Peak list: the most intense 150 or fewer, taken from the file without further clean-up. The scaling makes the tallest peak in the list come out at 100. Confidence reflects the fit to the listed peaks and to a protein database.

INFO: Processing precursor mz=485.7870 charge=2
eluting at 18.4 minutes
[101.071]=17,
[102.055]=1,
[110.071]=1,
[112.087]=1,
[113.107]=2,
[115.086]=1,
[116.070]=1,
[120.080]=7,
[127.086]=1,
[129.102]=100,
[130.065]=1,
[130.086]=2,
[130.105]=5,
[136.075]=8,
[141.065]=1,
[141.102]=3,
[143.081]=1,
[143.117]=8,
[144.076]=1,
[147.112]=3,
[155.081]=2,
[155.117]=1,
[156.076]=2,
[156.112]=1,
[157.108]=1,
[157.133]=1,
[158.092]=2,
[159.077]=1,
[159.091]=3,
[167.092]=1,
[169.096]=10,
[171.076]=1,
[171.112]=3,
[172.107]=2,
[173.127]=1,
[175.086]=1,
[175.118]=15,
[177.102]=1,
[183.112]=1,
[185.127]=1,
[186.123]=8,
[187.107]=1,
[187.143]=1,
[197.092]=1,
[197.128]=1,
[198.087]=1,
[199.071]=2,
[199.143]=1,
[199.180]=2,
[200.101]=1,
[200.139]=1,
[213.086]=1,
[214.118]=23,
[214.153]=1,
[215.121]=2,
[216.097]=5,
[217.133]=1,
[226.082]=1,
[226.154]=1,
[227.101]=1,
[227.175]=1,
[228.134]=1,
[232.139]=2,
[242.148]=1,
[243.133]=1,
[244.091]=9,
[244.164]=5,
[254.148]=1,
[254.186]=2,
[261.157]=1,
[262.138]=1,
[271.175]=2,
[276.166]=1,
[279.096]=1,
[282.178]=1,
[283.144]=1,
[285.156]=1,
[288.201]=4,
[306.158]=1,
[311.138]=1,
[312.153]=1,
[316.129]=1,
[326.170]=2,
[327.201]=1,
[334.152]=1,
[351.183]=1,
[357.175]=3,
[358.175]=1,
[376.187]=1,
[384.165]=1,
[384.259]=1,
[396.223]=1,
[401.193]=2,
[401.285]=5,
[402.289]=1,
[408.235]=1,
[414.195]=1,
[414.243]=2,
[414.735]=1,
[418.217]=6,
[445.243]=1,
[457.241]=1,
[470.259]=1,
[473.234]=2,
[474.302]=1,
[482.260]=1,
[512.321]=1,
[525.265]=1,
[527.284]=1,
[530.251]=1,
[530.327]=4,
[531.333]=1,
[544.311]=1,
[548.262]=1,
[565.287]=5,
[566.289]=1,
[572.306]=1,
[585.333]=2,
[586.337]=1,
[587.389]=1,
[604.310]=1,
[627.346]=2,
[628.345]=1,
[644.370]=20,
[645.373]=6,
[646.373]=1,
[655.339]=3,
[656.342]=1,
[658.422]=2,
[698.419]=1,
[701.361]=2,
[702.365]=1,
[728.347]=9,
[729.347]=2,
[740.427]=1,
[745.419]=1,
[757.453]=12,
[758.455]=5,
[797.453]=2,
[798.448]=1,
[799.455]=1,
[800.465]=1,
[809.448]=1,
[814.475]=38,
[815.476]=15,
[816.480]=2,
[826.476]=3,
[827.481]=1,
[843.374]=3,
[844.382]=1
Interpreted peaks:
175.118 y1 +R
288.201 y2 +L
401.285 y3 +L
530.327 y4 +E
644.370 y5 +N
757.453 y6 +I
814.475 y7 +G
214.118 b2 +(+57.02)-VG
327.201 b3 +I
157.108 y1-H2O
158.092 y1-NH3
271.175 y2-NH3
384.259 y3-NH3
512.321 y4-H2O
627.346 y5-NH3
740.427 y6-NH3
797.453 y7-NH3
129.102 a1
186.123 a2
143.117 internal GI-CO
171.112 internal GI
199.180 internal LL-CO
200.139 internal IN-CO
216.097 internal NE-CO
226.082 internal NE-H2O
227.175 internal LL
228.134 internal IN
243.133 internal EL
244.091 internal NE
285.156 internal GIN
357.175 internal INE
414.195 internal GINE
470.259 internal INEL
102.055 immonium E
112.087 immonium R-NH3
130.105 a1 isotope
215.121 b2 isotope
358.175 internal INE isotope
402.289 y3 isotope
531.333 y4 isotope
628.345 y5-NH3 isotope
645.373 y5 isotope
646.373 y5 2nd isotope
758.455 y6 isotope
815.476 y7 isotope
816.480 y7 2nd isotope
Possible peptides:
1. (+57.02)-VGINELLR	85%
PTMs: carbamidomethylation on the N-terminus; Molecular formula: C42H75N13O13; Precursor error: -1.3 ppm; Observed mass: 969.559 Da

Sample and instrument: Proteins were digested with trypsin. Fragmentation was carried out by HCD, with Q Exactive HF as the instrument.